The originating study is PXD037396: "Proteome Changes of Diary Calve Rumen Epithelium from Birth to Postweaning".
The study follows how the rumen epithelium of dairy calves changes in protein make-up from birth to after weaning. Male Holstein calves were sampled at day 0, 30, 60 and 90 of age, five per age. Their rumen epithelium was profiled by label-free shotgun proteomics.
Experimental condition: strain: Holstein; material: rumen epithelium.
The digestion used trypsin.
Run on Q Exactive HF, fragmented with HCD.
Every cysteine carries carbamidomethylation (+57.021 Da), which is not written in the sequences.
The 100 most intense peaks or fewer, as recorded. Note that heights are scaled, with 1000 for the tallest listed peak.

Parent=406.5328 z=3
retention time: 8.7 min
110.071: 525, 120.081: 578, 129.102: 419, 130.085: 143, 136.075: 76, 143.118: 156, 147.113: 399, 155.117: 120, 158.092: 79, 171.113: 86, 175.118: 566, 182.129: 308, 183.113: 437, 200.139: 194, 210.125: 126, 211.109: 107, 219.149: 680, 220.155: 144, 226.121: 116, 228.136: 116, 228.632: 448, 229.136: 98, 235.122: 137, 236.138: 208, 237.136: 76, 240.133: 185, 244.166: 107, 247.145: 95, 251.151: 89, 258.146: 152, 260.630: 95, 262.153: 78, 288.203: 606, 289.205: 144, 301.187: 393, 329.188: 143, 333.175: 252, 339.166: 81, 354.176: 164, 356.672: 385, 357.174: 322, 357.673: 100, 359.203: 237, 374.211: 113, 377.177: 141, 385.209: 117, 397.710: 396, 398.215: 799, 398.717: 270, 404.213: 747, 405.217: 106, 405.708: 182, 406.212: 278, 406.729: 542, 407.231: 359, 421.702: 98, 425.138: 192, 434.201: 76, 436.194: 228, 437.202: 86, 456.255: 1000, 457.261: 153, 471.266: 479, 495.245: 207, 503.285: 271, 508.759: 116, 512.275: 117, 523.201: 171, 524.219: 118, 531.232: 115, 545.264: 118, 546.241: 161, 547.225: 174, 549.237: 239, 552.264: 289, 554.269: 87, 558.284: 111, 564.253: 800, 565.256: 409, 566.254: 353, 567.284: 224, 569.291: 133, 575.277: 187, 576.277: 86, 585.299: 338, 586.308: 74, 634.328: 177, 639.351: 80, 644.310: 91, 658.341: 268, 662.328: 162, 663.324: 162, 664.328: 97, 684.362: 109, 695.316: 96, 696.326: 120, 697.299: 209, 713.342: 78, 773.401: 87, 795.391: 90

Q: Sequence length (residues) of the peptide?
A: Length: 11 residues.

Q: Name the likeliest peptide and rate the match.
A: EKNPDMVAGEK (very high)

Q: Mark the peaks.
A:
y1	147.113
y3	333.175
y4	404.213
y5	503.285
y6	634.328
b2	258.146
b4++	235.122
y1-H2O	129.102
y1-NH3	130.085
b2-H2O	240.133
b3-H2O	354.176
b4-H2O++	226.121
b6-H2O	697.299
b8-H2O++	434.201
y4 M+1	405.217
Apparently also in the isolation window: QVEPPSR (2+), giving y1 175.118, b3 357.174, y3 359.203, y4 456.255, y5 585.299, y6 684.362